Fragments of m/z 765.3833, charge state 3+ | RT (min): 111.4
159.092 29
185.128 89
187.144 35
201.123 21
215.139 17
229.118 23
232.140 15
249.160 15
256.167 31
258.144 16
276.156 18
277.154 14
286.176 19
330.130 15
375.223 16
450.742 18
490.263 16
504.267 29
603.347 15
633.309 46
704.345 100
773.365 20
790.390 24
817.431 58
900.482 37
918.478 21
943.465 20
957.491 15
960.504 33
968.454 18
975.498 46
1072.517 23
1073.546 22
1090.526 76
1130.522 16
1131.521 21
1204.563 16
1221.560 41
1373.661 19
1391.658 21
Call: ALAYANWLGLMDGTLAEEVEK, confident, 99%
Modifications: none; Molecular formula: C103H160N24O33S; Calculated monoisotopic mass: 2293.1300 Da; Intensity explained: 83%; Bonds covered: 16 of 20; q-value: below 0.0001; From protein: Malate synthase G (glcB, A1B9C3); Protein positions: 274-294; Observed mass: 2293.128 Da
Identified fragments:
159.092 29 imm(W)
185.128 89 b2
187.144 35 TL-CO internal
201.123 21 EV-CO internal
215.139 17 TL internal
229.118 23 EV internal
232.140 15 unknown
249.160 15 unknown
256.167 31 b3
258.144 16 y2-H2O
276.156 18 y2
277.154 14 unknown
286.176 19 TLA internal
330.130 15 AEE internal
375.223 16 y3
450.742 18 y8-H2O++
490.263 16 b5
504.267 29 y4
603.347 15 unknown
633.309 46 y5
704.345 100 y6
773.365 20 b7-NH3
790.390 24 b7
817.431 58 y7
900.482 37 unknown
918.478 21 y8
943.465 20 b9-NH3
957.491 15 y9-H2O
960.504 33 b9
968.454 18 unknown
975.498 46 y9
1072.517 23 y10-H2O
1073.546 22 unknown
1090.526 76 y10
1130.522 16 unknown
1131.521 21 unknown
1204.563 16 unknown
1221.560 41 y11
1373.661 19 y13-H2O
1391.658 21 y13

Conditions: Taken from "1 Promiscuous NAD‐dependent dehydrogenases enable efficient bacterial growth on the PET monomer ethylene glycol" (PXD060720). The sample derives from Paracoccus denitrificans SD1. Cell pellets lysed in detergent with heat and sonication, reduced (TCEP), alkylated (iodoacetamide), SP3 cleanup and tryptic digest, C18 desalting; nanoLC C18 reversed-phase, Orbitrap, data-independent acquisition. Experimental condition: material: cells. The protease used was trypsin. Data were collected with HCD fragmentation on Orbitrap Exploris 480.